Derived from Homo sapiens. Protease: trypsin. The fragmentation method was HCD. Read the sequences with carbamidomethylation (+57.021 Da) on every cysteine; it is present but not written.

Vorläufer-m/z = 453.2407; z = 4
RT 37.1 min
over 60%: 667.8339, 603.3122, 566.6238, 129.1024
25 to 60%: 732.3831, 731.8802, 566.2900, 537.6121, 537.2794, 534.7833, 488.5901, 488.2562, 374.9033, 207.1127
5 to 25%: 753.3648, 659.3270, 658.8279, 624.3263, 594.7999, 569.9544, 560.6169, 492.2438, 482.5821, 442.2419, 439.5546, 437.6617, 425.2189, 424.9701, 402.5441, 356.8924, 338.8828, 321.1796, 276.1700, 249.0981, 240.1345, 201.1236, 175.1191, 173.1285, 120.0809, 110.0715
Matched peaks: 175.1191 = y1+ | 321.1796 = y4++ | 442.2419 = y6++ | 534.7833 = y8++ | 603.3122 = y9++ | 402.5441 = y9+++ | 667.8339 = y10++ | 731.8802 = y11++ | 488.2562 = y11+++ | 537.2794 = y12+++ | 566.2900 = y13+++ | 424.9701 = y13++++ | 201.1236 = b2+ | 439.5546 = b11+++ | 624.3263 = y4-NH3+ | 753.3648 = y5-NH3+ | 594.7999 = y9-NH3++ | 659.3270 = y10-NH3++ | 173.1285 = a2+ | 276.1700 = FK internal | 492.2438 = SFKE internal | 110.0715 = immonium H | 120.0809 = immonium F | 425.2189 = y13++++ M+1 | 488.5901 = y11+++ M+1 | 537.6121 = y12+++ M+1 | 566.6238 = y13+++ M+1 | 732.3831 = y11++ M+1
Suggested sequence: LSFKEHGQIEFYRR
Match probability: 99%
Competing matches: nothing close
PTMs: none
Molecular formula: C83H124N24O22
Precursor mass error: +0.8 ppm
Backbone bonds with an ion: 10 of 13
From protein: Vacuolar protein-sorting-associated protein 36 (VPS36, Q86VN1)
Position in protein: 108-121
Neutral mass: 1808.934 Da